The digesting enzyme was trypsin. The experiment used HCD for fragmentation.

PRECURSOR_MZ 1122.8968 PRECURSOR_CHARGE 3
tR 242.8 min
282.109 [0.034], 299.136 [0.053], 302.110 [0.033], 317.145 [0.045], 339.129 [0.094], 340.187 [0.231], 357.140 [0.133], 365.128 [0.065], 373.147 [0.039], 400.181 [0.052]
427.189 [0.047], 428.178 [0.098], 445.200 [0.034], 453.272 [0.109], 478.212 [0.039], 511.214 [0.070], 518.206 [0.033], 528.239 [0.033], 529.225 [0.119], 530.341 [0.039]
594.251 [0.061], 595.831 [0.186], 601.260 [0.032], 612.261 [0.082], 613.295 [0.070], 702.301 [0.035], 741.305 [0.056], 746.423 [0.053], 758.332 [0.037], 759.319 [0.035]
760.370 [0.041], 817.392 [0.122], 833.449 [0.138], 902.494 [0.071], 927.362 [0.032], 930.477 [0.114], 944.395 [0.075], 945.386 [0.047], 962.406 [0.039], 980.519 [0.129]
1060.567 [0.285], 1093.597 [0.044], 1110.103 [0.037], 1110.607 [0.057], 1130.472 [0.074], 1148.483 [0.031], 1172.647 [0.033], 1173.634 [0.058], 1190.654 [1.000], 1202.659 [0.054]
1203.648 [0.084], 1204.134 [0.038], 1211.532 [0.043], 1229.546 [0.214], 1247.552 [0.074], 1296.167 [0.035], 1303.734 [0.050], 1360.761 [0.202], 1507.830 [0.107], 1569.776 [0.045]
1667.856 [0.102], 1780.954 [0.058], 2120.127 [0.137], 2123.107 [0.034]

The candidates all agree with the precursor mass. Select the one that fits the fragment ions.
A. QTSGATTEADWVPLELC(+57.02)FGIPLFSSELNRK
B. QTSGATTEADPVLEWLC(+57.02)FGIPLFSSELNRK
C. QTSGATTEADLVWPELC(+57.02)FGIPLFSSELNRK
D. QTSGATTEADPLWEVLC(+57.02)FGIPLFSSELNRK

Choose A, QTSGATTEADWVPLELC(+57.02)FGIPLFSSELNRK.

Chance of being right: 99%
Assigned peaks: 299.14 is b3-H2O | 317.15 is b3 | 340.19 is internal PLE | 357.14 is b4-NH3 | 365.13 is internal C(+57.02)FG | 427.19 is b5-H2O | 428.18 is b5-NH3 | 445.20 is b5 | 453.27 is internal PLEL | 478.21 is internal LC(+57.02)FG | 528.24 is b6-H2O | 529.23 is b6-NH3 | 530.34 is y4 | 595.83 is y10²⁺ | 746.42 is y6 | 758.33 is b8-H2O | 759.32 is b8-NH3 | 760.37 is internal PLELC(+57.02)F | 833.45 is y7 | 944.40 is b10-H2O | 945.39 is b10-NH3 | 962.41 is b10 | 980.52 is y8 | 1060.57 is y18²⁺ | 1093.60 is y9 | 1110.10 is y19²⁺ | 1110.61 is y19²⁺ 13C | 1130.47 is b11-H2O | 1148.48 is b11 | 1172.65 is y10-H2O | 1173.63 is y10-NH3 | 1190.65 is y10 | 1229.55 is b12-H2O | 1247.55 is b12 | 1296.17 is y22²⁺ | 1303.73 is y11 | 1360.76 is y12 | 1507.83 is y13 | 1667.86 is y14 | 1780.95 is y15 | 2120.13 is y18